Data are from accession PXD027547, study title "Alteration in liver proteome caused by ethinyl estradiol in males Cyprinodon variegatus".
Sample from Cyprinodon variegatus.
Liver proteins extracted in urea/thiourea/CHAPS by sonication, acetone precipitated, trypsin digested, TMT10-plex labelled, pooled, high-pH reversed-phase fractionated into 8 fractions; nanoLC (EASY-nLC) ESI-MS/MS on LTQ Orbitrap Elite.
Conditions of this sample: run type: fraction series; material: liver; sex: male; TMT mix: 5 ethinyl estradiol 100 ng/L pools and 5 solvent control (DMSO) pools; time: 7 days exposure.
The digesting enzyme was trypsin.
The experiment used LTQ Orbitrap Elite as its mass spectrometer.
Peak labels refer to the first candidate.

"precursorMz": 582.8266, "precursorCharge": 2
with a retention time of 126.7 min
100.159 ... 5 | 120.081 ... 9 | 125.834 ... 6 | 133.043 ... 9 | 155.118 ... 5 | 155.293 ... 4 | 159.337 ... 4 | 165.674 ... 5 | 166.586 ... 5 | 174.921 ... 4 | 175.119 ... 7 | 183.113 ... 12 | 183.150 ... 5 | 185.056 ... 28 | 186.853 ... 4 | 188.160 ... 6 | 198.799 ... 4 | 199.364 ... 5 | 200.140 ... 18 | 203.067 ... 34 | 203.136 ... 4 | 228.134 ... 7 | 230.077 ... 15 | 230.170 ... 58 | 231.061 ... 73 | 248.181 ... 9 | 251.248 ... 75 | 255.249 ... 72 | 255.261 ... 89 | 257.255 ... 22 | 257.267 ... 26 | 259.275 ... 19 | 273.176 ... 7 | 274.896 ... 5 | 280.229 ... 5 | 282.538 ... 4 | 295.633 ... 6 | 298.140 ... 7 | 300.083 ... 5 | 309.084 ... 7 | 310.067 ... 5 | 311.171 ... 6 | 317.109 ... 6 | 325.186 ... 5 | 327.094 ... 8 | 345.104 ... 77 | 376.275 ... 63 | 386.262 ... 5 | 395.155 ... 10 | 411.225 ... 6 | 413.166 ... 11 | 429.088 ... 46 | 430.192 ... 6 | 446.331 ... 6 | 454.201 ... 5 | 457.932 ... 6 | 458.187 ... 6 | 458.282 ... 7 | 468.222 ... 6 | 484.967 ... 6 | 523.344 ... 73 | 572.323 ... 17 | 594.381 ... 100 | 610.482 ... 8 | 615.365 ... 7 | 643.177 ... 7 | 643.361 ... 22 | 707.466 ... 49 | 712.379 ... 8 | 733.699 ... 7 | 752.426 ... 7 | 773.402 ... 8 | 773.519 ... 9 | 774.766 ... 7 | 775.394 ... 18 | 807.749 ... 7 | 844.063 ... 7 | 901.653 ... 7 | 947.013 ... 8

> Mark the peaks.
y1	376.275
y2	523.344
y3	594.381
y4	707.466
b2	231.061
b3	345.104
b4	458.187
b3-H2O	327.094
a2	203.067
a3	317.109
a4	430.192
Imm-F	120.081
cleaved tag	230.170

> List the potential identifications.
DDNLLAFK[+229.1629]
Certainty: 0.99

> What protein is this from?
(S)-2-hydroxy-acid oxidase (A0A3Q2FQI3), residues 50 to 57; it is shared, with other genes numbering 1.

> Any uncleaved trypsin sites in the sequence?
No site was missed.

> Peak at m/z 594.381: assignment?
Assignment for m/z 594.381: y3, i.e. the last 3 residues (AFK), charge 1+.